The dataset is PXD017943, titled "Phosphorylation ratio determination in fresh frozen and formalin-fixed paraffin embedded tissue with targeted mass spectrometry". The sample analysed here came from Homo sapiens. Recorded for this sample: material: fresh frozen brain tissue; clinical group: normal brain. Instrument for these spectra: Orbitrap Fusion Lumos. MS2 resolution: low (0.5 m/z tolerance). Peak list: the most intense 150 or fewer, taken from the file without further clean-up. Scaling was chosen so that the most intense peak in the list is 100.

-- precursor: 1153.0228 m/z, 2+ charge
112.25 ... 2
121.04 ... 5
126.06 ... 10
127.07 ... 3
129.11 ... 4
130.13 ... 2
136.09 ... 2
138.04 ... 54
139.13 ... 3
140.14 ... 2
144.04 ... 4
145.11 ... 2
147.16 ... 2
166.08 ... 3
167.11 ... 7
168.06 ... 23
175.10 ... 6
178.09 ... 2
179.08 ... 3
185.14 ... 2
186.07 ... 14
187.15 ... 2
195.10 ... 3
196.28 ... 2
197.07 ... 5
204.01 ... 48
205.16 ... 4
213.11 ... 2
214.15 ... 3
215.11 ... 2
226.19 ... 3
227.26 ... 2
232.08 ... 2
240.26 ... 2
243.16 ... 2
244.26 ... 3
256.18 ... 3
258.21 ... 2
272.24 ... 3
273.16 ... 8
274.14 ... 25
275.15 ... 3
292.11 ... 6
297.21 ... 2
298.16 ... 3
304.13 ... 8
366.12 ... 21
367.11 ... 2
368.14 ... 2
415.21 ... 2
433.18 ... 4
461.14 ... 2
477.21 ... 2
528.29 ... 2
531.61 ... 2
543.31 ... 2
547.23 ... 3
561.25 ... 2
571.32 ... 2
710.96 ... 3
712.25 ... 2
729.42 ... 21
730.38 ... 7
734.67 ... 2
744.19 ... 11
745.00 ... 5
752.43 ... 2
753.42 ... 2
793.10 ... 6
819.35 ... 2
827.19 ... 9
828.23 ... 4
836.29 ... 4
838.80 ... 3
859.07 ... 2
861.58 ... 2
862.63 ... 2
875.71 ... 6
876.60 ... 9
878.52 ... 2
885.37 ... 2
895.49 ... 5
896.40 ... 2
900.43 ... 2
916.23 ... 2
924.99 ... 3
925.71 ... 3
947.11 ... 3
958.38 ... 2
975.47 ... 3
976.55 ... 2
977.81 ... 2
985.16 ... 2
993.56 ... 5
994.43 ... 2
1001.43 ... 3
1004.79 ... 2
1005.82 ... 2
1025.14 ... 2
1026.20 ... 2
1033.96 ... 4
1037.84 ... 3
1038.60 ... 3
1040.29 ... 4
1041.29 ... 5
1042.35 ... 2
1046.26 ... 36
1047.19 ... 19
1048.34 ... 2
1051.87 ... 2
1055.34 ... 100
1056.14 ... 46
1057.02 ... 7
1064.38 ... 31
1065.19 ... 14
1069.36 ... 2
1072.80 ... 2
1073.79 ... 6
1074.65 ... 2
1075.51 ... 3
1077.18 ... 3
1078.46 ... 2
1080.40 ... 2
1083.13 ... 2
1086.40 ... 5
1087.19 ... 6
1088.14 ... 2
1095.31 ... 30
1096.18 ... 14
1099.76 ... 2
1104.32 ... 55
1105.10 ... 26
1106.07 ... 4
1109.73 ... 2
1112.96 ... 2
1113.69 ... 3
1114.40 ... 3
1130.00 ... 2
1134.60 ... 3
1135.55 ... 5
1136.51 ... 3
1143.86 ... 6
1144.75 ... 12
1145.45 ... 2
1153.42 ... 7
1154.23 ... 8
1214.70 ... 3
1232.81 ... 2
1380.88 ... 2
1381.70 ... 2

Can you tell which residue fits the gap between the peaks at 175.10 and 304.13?
Taking the difference yields 129.03, in agreement with glutamate (E), residue mass 129.04.

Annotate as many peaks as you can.
175.10 = y1 +R, 304.13 = y2 +E, 433.18 = y3 +E, 729.42 = y6 +PAK, 993.56 = y8 +PS[Phospho], 1064.38 = y9 +A, 876.60 = y15(2+), 415.21 = y3-H2O, 543.31 = y4-H2O, 895.49 = y8-H3PO4, 1134.60 = y11-H3PO4, 226.19 = b2-H2O, 297.21 = b3-H2O, 298.16 = b3-NH3, 819.35 = b9-H3PO4, 1055.34 = b10-H2O, 744.19 = y14-H3PO4(2+) or y13(2+), 1104.32 = precursor-H3PO4(2+), 730.38 = y6 iso1, 994.43 = y8 iso1, 1065.19 = y9 iso1

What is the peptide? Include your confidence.
ENAAAPS[Phospho]PVRAPAPS[Phospho]PAKEER, probability 99%

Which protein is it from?
Paralemmin-1 (PALM, O75781), residues 110 to 130.